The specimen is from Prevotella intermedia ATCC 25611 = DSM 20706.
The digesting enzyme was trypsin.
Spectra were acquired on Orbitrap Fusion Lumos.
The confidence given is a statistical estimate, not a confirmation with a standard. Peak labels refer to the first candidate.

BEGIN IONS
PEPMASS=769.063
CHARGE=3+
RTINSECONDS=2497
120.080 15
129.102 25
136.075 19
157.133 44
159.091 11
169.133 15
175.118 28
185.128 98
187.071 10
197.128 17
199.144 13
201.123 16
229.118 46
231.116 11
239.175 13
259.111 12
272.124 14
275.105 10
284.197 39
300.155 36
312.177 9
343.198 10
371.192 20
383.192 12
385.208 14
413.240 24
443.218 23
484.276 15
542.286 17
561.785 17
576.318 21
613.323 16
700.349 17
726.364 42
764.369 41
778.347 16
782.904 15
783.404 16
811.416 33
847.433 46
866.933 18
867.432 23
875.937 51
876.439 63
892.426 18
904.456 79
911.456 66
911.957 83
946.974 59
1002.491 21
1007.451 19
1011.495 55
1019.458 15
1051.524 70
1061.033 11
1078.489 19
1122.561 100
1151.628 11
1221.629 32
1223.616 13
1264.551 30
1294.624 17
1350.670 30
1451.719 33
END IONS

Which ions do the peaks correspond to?
F immonium	120.080
a2	157.133
y1	175.118
b2	185.128
internal EG	187.071
internal VE-CO	201.123
internal VE	229.118
internal VM	231.116
internal EAA	272.124
b3	284.197
internal VEA	300.155
y2	312.177
internal VEAA	371.192
b4	413.240
y3	443.218
b5	484.276
y4	542.286
y10++	561.785
y5	613.323
y13++	726.364
y14++	782.904
y14++ 13C	783.404
y15++	811.416
y7	847.433
y16-H2O++	866.933
y16-NH3++	867.432
y16++	875.937
y16++ 13C	876.439
y8	904.456
y17++	911.456
y17++ 13C	911.957
y18++	946.974
y19-H2O++	1002.491
y19++	1011.495
y9	1051.524
y20++	1061.033
y10	1122.561
y11	1221.629
y12	1350.670
y13	1451.719

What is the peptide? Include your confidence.
ALVEAAEGLTEVAFGPHAVMHR
Chance of being right: 0.99

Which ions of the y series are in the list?
y1, y2, y3, y4, y5, y7, y8, y9, y10, y11, y12, y13, y14, y15, y16, y17, y18, y19 and y20.

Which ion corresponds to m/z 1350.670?
The m/z 1350.670 peak is y12, meaning the last 12 residues (EVAFGPHAVMHR), charge 1+.

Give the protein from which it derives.
Polysaccharide biosynthesis/export protein (PIOMA14_I_0091, A0A0S3UGE9), residues 471 to 492 (not unique: other genes encoding it, 11).

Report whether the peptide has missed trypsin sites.
None.